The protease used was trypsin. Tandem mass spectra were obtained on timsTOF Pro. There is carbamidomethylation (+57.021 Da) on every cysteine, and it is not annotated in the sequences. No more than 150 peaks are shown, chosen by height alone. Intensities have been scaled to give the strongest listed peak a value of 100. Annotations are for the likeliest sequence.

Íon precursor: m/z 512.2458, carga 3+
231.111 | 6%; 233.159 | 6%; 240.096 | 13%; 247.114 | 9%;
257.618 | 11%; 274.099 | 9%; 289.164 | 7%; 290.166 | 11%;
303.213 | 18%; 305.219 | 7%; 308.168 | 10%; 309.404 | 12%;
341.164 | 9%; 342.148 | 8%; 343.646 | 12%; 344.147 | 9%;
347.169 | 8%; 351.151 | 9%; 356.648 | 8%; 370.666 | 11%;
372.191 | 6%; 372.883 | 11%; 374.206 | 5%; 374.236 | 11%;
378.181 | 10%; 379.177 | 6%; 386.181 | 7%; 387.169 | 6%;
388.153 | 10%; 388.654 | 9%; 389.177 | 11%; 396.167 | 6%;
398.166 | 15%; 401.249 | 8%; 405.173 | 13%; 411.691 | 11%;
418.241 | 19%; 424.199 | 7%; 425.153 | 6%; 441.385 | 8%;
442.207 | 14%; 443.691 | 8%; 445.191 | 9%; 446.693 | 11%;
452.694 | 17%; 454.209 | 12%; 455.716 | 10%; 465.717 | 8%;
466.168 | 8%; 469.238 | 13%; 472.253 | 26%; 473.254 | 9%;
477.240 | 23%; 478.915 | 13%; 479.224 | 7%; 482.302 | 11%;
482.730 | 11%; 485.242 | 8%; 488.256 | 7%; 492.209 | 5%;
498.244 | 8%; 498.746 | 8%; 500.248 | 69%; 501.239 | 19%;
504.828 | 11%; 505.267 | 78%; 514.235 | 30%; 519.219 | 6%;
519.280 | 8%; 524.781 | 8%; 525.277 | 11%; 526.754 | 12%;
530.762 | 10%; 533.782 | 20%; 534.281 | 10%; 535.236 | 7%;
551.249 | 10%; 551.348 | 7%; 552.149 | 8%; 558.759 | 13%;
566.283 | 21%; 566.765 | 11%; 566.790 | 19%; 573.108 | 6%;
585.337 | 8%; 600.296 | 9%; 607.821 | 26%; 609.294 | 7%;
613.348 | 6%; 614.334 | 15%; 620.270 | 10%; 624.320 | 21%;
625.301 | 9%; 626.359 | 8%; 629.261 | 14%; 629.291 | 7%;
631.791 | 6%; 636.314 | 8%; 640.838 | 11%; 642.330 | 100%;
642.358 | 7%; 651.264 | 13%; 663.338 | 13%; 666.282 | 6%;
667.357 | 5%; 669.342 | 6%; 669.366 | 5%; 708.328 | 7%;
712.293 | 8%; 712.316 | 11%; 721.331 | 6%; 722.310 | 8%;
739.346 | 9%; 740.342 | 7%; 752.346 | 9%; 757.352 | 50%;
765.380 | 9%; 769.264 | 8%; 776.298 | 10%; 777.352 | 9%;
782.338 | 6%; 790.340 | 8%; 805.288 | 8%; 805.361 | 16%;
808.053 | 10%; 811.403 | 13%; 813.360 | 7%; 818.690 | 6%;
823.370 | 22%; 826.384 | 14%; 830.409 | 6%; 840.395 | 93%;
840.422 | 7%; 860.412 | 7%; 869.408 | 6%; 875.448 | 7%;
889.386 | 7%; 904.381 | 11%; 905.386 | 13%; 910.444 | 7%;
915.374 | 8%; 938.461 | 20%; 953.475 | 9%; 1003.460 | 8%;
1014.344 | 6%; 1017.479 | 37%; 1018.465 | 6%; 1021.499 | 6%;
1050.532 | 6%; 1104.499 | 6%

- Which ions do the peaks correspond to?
  240.096 (b2-H2O); 303.213 (y2); 370.666 (y6-NH3^2); 374.206 (internal-LLM(ox)); 379.177 (y6^2); 387.169 (b3-H2O); 388.153 (b3-NH3); 405.173 (b3); 418.241 (y3); 443.691 (y7-H2O^2); 452.694 (y7^2); 500.248 (b4-H2O); 501.239 (b4-NH3); 505.267 (y4); 624.320 (y5-H2O); 625.301 (y5-NH3); 642.330 (y5); 739.346 (y6-H2O); 757.352 (y6); 904.381 (y7); 905.386 (y7 M+1); 953.475 (y8-CH4SO); 1017.479 (y8)

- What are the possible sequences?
  QEFLLM(ox)DHSDRK
Estimated confidence: 99%

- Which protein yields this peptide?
  VWFA domain-containing protein (A0A8C9XHF1, Sander lucioperca), residues 84 to 95.

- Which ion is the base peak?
  mz=642.330; ion=y5; description=the last 5 residues (HSDRK), charge 1+

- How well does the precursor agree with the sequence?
  A theoretical m/z of 512.2488 puts the error at -5.9 ppm.

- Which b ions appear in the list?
  b3.